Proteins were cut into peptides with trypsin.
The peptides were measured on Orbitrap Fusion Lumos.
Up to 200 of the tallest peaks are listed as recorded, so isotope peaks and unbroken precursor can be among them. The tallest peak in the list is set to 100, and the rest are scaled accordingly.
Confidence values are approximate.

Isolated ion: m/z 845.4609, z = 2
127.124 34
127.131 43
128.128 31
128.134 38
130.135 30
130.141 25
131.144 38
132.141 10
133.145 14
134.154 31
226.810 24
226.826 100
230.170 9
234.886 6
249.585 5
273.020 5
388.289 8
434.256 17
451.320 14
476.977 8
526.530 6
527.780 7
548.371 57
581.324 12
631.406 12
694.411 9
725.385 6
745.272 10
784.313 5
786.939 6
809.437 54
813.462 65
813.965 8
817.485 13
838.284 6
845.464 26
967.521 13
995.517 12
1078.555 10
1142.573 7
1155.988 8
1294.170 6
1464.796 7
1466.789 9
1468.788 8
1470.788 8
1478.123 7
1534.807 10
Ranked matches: {"[TMTpro]-EFLDWM[Oxidation]PK[TMTpro]": "near certain, 99%"}
Modified residues: a TMTpro tag on the N-terminus, oxidation on M6 and a TMTpro tag on K8
Formula: C67[13C]14H122N12[15N]4O20S
Explained intensity: 69%
Bonds covered: 7 of 7
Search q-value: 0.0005
Observed mass: 1688.907 Da
Order not shown by the fragments: none
Assigned peaks:
ion	m/z
reporter	127.12
reporter	127.13
reporter	128.13
reporter	128.13
reporter	130.14
reporter	130.14
reporter	131.14
reporter	132.14
reporter	133.15
reporter	134.15
b1	434.26
y1	451.32
y2	548.37
b2	581.32
y3-64	631.41
b3	694.41
b4	809.44
parent-64^2	813.46
parent-64^2 isotope	813.97
y4-64	817.49
parent^2	845.46
a5	967.52
b5	995.52
b6-64	1078.56